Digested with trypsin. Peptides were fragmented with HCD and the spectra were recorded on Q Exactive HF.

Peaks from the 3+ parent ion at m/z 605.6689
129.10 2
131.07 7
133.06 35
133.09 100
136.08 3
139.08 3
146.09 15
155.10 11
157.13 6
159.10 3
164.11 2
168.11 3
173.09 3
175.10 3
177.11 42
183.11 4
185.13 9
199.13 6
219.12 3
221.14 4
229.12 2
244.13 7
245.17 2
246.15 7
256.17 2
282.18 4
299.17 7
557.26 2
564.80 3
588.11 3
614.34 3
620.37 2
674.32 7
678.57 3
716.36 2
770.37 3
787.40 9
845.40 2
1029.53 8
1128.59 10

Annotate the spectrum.
133.06,y1
1128.59,b10
185.13,b2
787.40,b7
1029.53,b9
246.15,y2
244.13,internal TAA
674.32,b6
299.17,b3
157.13,a2
770.37,b7-17
136.08,imm. Y
229.12,y2-17
256.17,internal AAL

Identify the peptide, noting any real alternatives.
1. LANPDYLIEVVVTAALN 99%

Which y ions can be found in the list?
y1 and y2.

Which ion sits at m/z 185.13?
At m/z 185.13 the ion is b2, which denotes the first 2 residues (LA), charge 1+.

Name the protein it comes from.
Putative translation initiation inhibitor,yjgFfamily (tdcF, Q0KBZ5), residues 119 to 135; number of other genes with the same peptide: 1.

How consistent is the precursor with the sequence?
The mass error is +1.3 ppm, as the calculated m/z is 605.6681.